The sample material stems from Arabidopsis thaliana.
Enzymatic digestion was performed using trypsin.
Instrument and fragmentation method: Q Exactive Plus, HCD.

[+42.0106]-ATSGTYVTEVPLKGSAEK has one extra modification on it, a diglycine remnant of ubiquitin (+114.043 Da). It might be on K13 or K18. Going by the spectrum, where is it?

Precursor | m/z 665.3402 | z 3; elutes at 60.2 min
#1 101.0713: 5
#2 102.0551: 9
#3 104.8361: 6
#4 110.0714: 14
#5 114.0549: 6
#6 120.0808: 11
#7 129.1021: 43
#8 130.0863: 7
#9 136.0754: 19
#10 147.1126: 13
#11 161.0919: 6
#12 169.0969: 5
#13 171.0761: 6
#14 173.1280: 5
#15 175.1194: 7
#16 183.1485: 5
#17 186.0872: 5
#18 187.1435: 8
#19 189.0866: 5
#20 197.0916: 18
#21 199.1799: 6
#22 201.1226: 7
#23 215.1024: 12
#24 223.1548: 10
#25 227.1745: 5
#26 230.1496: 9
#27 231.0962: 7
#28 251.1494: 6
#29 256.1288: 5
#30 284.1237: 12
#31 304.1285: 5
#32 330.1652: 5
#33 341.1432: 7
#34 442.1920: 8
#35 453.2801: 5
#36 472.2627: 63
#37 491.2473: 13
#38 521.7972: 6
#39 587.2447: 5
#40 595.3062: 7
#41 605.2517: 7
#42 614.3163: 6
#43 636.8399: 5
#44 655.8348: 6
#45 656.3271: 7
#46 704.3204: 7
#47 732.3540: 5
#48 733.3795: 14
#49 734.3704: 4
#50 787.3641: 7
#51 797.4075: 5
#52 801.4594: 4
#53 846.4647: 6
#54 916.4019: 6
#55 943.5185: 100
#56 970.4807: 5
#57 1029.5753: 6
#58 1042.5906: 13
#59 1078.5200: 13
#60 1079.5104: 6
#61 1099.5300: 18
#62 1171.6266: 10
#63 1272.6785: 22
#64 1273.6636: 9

Site assignment: K13 ([+42.0106]-ATSGTYVTEVPLK[+114.0429]GSAEK). y1 at 147.1126 and y5 at 491.2473 can be matched with the modification on K13, but not with it on K18.

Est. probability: 0.99
Labelled peaks:
| m/z | ion |
|---|---|
| 147.1126 | y1 |
| 491.2473 | y5 |
| 733.3795 | y6 |
| 846.4647 | y7 |
| 943.5185 | y8 |
| 472.2627 | y8^2 |
| 1042.5906 | y9 |
| 521.7972 | y9^2 |
| 1171.6266 | y10 |
| 1272.6785 | y11 |
| 636.8399 | y11^2 |
| 114.0549 | b1 |
| 215.1024 | b2 |
| 129.1021 | y1-H2O |
| 130.0863 | y1-NH3 |
| 330.1652 | y3-NH3 |
| 197.0916 | b2-H2O |
| 284.1237 | b3-H2O |
| 341.1432 | b4-H2O |
| 442.1920 | b5-H2O |
| 605.2517 | b6-H2O |
| 704.3204 | b7-H2O |
| 161.0919 | int TS-CO |
| 171.0761 | int TS-H2O |
| 173.1280 | int VT-CO |
| 189.0866 | int TS |
| 201.1226 | int VT |
| 231.0962 | int TE |
| 453.2801 | int PLK[+114.0429] |
| 102.0551 | imm E |
| 136.0754 | imm Y |